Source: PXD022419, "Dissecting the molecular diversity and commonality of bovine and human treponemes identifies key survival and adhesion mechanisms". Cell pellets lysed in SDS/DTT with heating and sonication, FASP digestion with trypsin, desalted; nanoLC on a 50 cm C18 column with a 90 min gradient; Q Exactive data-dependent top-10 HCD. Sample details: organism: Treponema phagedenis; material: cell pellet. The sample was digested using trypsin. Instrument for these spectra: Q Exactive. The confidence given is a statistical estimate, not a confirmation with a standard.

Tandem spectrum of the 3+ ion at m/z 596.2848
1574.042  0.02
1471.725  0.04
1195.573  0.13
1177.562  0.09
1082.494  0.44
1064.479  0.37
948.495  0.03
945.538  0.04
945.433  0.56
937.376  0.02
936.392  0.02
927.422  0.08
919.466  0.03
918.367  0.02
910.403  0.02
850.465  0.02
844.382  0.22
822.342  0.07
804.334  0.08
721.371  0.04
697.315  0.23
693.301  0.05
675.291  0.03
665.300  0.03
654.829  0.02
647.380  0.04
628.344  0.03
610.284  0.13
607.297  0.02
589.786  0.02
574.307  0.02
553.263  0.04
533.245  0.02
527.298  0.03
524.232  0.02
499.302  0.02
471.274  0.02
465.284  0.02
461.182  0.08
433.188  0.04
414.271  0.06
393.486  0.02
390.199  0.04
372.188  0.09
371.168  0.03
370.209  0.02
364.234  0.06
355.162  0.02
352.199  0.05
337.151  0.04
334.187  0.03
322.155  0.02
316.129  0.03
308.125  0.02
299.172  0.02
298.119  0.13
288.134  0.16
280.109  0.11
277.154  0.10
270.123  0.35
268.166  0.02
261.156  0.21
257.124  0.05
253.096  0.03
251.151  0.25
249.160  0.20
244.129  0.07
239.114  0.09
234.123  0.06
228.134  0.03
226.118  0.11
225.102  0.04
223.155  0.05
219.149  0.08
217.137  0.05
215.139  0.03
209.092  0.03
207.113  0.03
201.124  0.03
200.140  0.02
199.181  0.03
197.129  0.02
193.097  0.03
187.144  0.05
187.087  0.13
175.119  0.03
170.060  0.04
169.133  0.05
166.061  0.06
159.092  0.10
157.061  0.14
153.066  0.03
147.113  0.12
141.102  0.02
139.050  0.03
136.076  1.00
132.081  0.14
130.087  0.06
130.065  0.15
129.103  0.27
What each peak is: 136.076 imm(Y); 945.433 y8; 1082.494 y9; 1064.479 y9-H2O; 129.103 y1-H2O; 251.151 LH internal; 697.315 y6; 844.382 y7; 261.156 y2; 249.160 YI-CO internal; 288.134 a2; 298.119 b2-H2O; 1195.573 y10; 187.087 y3-NH3^2; 610.284 y5; 147.113 y1; 159.092 imm(W); 277.154 YI internal; 372.188 y3-H2O; 239.114 HT internal; 1177.562 b9; 927.422 y8-H2O; 461.182 b3-H2O; 244.129 y2-NH3; 364.234 ILH internal; 130.087 y1-NH3; 223.155 LH-CO internal; 352.199 LHT internal; 390.199 y3; 1471.725 y12; 553.263 y4; 316.129 b2; 527.298 YILH internal; 334.187 LHT-H2O internal; 465.284 ILHT internal; 654.829 y11^2; 308.125 SGY internal
Candidate: EWYILHTFSGYENK (99%)
Modified residues: none
Monoisotopic mass: 1785.8362 Da
Precursor error: -2.0 ppm
Explained intensity: 67%
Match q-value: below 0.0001
Neutral mass: 1785.833 Da
Order not fixed by the main ion series: E1-W2